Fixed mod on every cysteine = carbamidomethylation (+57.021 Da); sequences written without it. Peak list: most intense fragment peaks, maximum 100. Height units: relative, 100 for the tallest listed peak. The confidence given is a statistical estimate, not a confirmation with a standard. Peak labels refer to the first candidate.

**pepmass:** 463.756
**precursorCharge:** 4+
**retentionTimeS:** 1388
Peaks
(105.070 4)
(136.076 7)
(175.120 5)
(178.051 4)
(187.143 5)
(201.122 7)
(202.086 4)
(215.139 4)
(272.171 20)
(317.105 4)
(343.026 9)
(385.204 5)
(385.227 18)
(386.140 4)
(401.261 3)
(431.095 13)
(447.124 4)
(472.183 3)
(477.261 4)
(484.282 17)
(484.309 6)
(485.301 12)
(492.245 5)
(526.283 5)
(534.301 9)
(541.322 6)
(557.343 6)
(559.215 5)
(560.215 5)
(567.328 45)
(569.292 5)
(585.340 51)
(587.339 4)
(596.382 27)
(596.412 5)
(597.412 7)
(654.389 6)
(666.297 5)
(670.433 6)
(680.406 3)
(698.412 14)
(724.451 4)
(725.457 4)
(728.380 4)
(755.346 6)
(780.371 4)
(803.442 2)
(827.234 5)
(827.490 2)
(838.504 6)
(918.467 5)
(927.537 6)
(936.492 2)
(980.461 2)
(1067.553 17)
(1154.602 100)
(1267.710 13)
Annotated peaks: 175.120 is y(1) +R; 272.171 is y(2) +P; 596.382 is y(5) +PVK; 724.451 is y(6) +Q; 838.504 is y(7) +N; 477.261 is y(8) 2+ +D; 1067.553 is y(9) +N; 1154.602 is y(10) +S; 385.227 is b(3) +RVE; 484.282 is b(4) +V; 585.340 is b(5) +T; 698.412 is b(6) +I; 936.492 is y(8)-NH3; 569.292 is y(10)-NH3 2+; 567.328 is b(5)-H2O; 680.406 is b(6)-H2O; 557.343 is a(5); 187.143 is int. TI-CO; 201.122 is int. VT; 215.139 is int. TI; 472.183 is int. NDNQ
Top candidate: RVEVTISNDNQPVKPR 99%
Mods: none | Intensity explained: 64% | Bond coverage: 11 of 15 | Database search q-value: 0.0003

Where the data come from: The proteins had been digested by trypsin. Acquisition was done on Orbitrap Fusion.